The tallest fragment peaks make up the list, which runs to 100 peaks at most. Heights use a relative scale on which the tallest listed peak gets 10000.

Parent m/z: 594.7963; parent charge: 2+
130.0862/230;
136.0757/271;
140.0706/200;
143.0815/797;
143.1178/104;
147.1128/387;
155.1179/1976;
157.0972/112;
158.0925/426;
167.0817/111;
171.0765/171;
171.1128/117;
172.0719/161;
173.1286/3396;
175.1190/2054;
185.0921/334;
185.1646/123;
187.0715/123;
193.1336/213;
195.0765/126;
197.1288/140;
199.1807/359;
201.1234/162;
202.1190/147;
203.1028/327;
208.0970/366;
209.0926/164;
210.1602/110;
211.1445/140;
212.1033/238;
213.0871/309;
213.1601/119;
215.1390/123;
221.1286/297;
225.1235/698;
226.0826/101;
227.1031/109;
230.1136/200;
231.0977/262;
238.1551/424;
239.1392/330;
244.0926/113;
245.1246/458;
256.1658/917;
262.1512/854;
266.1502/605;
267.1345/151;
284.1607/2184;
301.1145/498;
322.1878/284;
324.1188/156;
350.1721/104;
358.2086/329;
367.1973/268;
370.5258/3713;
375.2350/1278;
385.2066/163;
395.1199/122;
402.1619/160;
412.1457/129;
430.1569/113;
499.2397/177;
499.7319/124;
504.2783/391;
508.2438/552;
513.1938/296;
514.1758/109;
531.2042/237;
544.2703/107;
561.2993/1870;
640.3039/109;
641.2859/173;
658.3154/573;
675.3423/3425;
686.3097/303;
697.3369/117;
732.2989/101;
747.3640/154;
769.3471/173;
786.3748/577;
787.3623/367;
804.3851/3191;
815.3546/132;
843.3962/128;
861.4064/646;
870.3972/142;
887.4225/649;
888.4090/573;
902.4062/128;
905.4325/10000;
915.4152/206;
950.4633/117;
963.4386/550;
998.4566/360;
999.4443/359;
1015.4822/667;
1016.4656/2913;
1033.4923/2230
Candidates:
  [Acetyl]-LQTENGELSR | 99%
Modifications: acetylation on the N-terminus; Calculated monoisotopic mass: 1187.5782 Da; Error: -0.2 ppm; Matched intensity: 71%; Bonds covered: 9 of 9; Residues whose order the peaks leave open: none
Fragment annotation:
y1: 175.1190
y2: 262.1512
y3: 375.2350
y4: 504.2783
y5: 561.2993
y6: 675.3423
y7: 804.3851
y8: 905.4325
y9: 1033.4923
b2: 284.1607
b3: 385.2066
y1-NH3: 158.0925
y2-NH3: 245.1246
y3-NH3: 358.2086
y5-NH3: 544.2703
y6-NH3: 658.3154
y7-H2O: 786.3748
y7-NH3: 787.3623
y8-H2O: 887.4225
y8-NH3: 888.4090
y9-H2O: 1015.4822
y9-NH3: 1016.4656
y9-H2O(2+): 508.2438
b2-H2O: 266.1502
b2-NH3: 267.1345
b3-H2O: 367.1973
a2: 256.1658
internal NG: 172.0719
internal LS-CO: 173.1286
internal GE: 187.0715
internal LS: 201.1234
internal QT-CO: 202.1190
internal TE-CO: 203.1028
internal QT-H2O: 212.1033
internal TE-H2O: 213.0871
internal EN-H2O: 226.0826
internal QT: 230.1136
internal TE: 231.0977
internal EN: 244.0926
internal ENG: 301.1145
internal TENG: 402.1619
internal ENGE: 430.1569

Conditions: Species: Homo sapiens. Experimental condition: clinical group: histologically normal; time: fetal; material: heart; extract: SDS-PAGE gel protein fractionation; method: gel fractionation, LTQ Orbitrap Velos; fraction: 10. The proteins were cleaved with trypsin. Fragmentation used: HCD.